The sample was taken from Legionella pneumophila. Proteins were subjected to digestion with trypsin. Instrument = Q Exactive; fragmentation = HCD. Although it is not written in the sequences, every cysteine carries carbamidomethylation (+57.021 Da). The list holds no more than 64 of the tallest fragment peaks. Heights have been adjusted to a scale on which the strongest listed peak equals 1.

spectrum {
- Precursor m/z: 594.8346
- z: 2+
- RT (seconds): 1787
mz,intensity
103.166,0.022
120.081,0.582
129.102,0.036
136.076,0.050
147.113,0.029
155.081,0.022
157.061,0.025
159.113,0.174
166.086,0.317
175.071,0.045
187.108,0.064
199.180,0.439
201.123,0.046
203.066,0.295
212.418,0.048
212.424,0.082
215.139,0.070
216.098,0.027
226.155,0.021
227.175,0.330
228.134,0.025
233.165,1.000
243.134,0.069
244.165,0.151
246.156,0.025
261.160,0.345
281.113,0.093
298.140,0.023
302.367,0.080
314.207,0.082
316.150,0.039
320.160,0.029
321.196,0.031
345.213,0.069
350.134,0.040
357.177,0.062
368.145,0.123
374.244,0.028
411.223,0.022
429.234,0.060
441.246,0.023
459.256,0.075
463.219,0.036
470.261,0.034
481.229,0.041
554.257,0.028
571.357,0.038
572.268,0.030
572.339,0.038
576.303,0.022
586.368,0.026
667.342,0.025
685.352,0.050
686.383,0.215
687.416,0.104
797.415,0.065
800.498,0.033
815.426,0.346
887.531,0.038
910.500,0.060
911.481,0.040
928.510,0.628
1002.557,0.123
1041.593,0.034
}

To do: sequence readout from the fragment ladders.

Taking the precursor at m/z 594.8346 with its charge of 2+, we get a neutral mass of 1187.655 Da.

y fragments, read from the C-terminus, starting with one water and one proton (19.018):
y1 147.113: +128.095 = K
y2 244.165: +97.052 = P
y3 345.213: +101.048 = T
y4 459.256: +114.043 = N
y5 572.339: +113.083 = L/I
y6 686.383: +114.044 = N
y7 815.426: +129.043 = E
y8 928.510: +113.084 = L/I
y9 1041.593: +113.083 = L/I
From the last y ion to the whole peptide (MH+): 147.07 = F

b-ion ladder, read starting at the N-terminus, from a single proton (1.007):
b2 261.160: +260.153 = a gap consistent with F + L/I
b3 374.244: +113.084 = L/I

matched_peptide = FIIENINTPK; calculated_mass = 1187.655 Da. The ladders do not distinguish L from I.

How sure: 0.99
What each peak is:
  120.08 immonium F
  129.10 y1-H2O+
  147.11 y1+
  199.18 internal II-CO
  215.14 internal IE-CO
  216.10 internal NT
  226.16 y2-H2O+
  227.18 internal II
  228.13 internal NI
  233.17 a2+
  243.13 internal IE
  244.17 y2+
  261.16 b2+
  345.21 y3+
  357.18 internal IEN
  374.24 b3+
  441.25 y4-H2O+
  459.26 y4+
  470.26 internal IIEN
  572.34 y5+
  686.38 y6+
  797.42 y7-H2O+
  815.43 y7+
  910.50 y8-H2O+
  911.48 y8-NH3+
  928.51 y8+
  1041.59 y9+